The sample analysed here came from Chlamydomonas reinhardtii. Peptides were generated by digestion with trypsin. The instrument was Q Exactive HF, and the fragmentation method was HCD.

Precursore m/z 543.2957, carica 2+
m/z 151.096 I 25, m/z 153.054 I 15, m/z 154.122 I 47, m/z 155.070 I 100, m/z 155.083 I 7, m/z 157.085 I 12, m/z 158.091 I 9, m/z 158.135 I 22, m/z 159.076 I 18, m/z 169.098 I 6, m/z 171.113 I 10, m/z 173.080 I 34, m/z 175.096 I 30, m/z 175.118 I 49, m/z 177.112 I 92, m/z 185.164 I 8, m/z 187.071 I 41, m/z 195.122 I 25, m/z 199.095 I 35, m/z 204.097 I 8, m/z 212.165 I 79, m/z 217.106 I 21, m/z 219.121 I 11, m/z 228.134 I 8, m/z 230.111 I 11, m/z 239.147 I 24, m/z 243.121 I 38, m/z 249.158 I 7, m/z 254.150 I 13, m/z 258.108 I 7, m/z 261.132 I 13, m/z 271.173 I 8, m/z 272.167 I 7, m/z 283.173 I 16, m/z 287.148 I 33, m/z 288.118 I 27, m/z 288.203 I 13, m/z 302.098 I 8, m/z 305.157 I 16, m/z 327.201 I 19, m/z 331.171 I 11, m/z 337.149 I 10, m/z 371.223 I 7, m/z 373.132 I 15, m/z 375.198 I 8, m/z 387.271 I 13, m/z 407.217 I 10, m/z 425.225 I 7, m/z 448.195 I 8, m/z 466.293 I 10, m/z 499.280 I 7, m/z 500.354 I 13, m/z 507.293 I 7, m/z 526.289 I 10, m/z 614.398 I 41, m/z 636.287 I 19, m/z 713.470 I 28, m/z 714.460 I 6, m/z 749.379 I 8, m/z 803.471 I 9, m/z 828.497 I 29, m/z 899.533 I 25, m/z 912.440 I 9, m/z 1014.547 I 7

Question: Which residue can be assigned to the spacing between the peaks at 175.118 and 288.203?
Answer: With a residue mass of 113.084, leucine or isoleucine (L/I) matches the gap of 113.085.

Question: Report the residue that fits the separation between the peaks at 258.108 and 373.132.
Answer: The gap comes to 115.024. The residue that fits is aspartate (D), residue mass 115.027.

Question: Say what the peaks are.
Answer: 175.118 y1 +R, 288.203 y2 +I, 387.271 y3 +V, 500.354 y4 +L, 614.398 y5 +N, 713.470 y6 +V, 828.497 y7 +D, 899.533 y8 +A, 1014.547 y9 +D, 187.071 b2 +AD, 258.108 b3 +A, 373.132 b4 +D, 158.091 y1-NH3, 271.173 y2-NH3, 159.076 a2, 230.111 a3, 302.098 internal DAD, 327.201 internal VNL

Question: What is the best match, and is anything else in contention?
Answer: ADADVNLVIR [very high]

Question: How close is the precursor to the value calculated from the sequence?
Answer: That is an error of -10.0 ppm, since the calculated m/z is 543.3011.

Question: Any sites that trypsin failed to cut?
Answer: No.

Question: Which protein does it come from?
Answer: Elongation factor 3 (CHLRE_04g222700v5, A8ISZ1), residues 3 to 12.

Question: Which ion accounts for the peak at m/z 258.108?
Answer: The ion observed at m/z 258.108 is b3. It represents the first 3 residues (ADA), charge 1+.